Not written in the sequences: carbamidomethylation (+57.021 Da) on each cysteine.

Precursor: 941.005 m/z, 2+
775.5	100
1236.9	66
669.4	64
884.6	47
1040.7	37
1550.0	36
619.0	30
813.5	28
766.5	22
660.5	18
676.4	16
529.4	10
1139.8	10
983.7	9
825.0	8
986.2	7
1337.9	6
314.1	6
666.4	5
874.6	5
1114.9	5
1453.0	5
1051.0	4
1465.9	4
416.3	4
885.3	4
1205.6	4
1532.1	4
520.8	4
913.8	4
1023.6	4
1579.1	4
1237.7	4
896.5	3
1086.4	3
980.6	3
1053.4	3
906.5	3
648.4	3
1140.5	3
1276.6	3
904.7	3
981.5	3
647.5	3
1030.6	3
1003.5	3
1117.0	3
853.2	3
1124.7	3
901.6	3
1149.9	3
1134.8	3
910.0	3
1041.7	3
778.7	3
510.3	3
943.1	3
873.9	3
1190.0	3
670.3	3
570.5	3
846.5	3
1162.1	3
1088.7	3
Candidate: [+27.9949]-GFVPDTPVGVAHFLLQR 0.70; none of these 0.30
Neutral mass: 1879.995 Da
Ion assignments: 416.3 = y3; 529.4 = y4; 676.4 = y5; 813.5 = y6; 884.6 = y7; 983.7 = y8; 1040.7 = y9; 1139.8 = y10; 570.5 = y10 2+; 1236.9 = y11; 619.0 = y11 2+; 1337.9 = y12; 669.4 = y12 2+; 1453.0 = y13; 1550.0 = y14; 775.5 = y14 2+; 825.0 = y15 2+; 1205.6 = b12; 1465.9 = b14; 1579.1 = b15; 1023.6 = y9-NH3; 660.5 = y12-H2O 2+; 766.5 = y14-H2O 2+; 314.1 = b3-H2O; 1041.7 = y9 isotope; 1237.7 = y11 isotope

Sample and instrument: Species listed for the study: Mus musculus and Rattus norvegicus. Conditions of this sample: material: brain membrane fraction; treatment: affinity purification with anti-RTN4R; method: Orbitrap Elite, CID top10. The protease used was trypsin. Fragment m/z values are accurate only to about 0.5.